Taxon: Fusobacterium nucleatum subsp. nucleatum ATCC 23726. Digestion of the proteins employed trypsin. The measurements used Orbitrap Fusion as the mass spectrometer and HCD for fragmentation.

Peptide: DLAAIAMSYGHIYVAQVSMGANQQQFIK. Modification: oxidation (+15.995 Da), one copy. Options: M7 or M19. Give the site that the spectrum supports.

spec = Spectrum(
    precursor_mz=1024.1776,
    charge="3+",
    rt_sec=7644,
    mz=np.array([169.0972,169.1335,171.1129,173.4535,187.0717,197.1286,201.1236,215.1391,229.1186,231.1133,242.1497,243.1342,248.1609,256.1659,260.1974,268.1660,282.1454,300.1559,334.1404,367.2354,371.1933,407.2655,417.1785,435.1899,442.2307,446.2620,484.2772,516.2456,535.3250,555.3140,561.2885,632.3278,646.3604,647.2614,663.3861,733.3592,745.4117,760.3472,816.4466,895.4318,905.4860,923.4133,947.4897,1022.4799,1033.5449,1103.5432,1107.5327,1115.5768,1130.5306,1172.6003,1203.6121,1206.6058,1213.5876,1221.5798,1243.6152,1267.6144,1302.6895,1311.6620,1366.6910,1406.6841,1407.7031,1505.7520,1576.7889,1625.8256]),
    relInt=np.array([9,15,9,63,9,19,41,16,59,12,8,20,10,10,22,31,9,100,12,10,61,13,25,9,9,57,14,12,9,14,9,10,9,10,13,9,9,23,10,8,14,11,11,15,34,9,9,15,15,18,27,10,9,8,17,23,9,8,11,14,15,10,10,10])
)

Answer: M19 (DLAAIAMSYGHIYVAQVSM[Oxidation]GANQQQFIK). Fits M19, not M7: b11 at 1130.5306, b12 at 1243.6152 and y11 at 1267.6144.

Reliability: 99%
Interpreted peaks: 171.11 internal-VA | 201.12 a2 | 229.12 b2 | 256.17 internal-LAA | 260.20 y2 | 268.17 y4^2+ | 282.15 b3-H2O | 300.16 b3 | 371.19 b4 | 407.27 y3 | 484.28 b5 | 535.33 y4 | 555.31 b6 | 646.36 y5-NH3 | 663.39 y5 | 905.49 y7 | 1033.54 y9 | 1130.53 b11 | 1203.61 y11-CH4SO | 1243.62 b12 | 1267.61 y11 | 1302.69 y12-CH4SO | 1366.69 y12 | 1406.68 b13 | 1505.75 b14 | 1576.79 b15
Probably mixed in: DAFTVGIVDDVTHTSLEVGPAMALADPTTK, 3+, precursor 1024.51. Ions: 187.07 b2 | 248.16 y2 | 334.14 b3 | 435.19 b4 | 446.26 y4 | 561.29 y5 | 632.33 y6 | 745.41 y7 | 816.45 y8 | 947.49 y9 | 1115.58 y11 | 1172.60 y12